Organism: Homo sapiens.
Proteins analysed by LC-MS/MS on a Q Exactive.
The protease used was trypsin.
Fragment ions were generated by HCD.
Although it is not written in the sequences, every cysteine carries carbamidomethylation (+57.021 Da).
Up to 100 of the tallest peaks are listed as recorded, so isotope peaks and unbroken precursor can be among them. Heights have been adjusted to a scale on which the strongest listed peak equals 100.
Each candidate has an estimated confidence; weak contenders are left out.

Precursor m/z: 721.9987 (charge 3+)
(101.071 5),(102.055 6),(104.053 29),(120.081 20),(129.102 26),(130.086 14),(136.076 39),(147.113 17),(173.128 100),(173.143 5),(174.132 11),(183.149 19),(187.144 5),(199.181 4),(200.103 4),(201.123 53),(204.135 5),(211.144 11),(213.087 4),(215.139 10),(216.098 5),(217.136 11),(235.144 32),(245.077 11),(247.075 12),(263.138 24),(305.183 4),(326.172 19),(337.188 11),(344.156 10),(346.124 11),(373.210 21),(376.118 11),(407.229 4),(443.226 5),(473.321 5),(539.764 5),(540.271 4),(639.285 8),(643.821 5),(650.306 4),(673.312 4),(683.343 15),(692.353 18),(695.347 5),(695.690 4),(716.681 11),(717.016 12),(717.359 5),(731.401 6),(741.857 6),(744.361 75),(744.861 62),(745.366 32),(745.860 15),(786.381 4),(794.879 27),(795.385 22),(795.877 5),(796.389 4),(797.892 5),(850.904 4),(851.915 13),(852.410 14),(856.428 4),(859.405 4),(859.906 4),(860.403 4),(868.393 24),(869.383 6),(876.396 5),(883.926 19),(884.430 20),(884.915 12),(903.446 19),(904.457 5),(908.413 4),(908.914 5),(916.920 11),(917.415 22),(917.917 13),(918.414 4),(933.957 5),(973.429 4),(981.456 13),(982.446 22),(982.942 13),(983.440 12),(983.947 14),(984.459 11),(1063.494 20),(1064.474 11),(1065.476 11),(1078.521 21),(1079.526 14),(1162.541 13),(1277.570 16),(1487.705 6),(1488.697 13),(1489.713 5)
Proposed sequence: SLMDETPLDVCGDEEVRAK [near certain]
Molecular formula: C88H146N24O35S2
Calculated monoisotopic mass: 2162.9824 Da
Intensity explained: 58%
Cleavages seen: 12 of 18
Ion assignments: 173.128 a2, 744.361 y13++, 744.861 y13++ isotope, 201.123 b2, 745.366 y13++ 2nd isotope, 104.053 imm M, 794.879 y14++, 129.102 y1-H2O, 917.415 y16++ isotope, 982.446 y17++, 795.385 y14++ isotope, 1063.494 y9, 183.149 internal PL-CO, 903.446 y8, 326.172 internal PLD, 147.113 y1, 1277.570 y11, 130.086 y1-NH3, 983.947 y17++ 3rd isotope, 917.917 y16++ 2nd isotope, 982.942 y17++ isotope, 1162.541 y10, 983.440 y17++ 2nd isotope, 247.075 internal MD, 916.920 y16++, 174.132 a2 isotope, 376.118 internal MDE, 346.124 internal DET, 211.144 internal PL, 245.077 internal DE, 639.285 y11++, 1487.705 y13, 102.055 imm E, 731.401 y6, 904.457 y8 isotope, 443.226 y8-H2O++, 473.321 y4, 859.906 y15++ isotope, 786.381 y14-NH3++, 850.904 y15-NH3++, 973.429 y17-H2O++, 860.403 y15++ 2nd isotope, 918.414 y16++ 3rd isotope, 859.405 y15++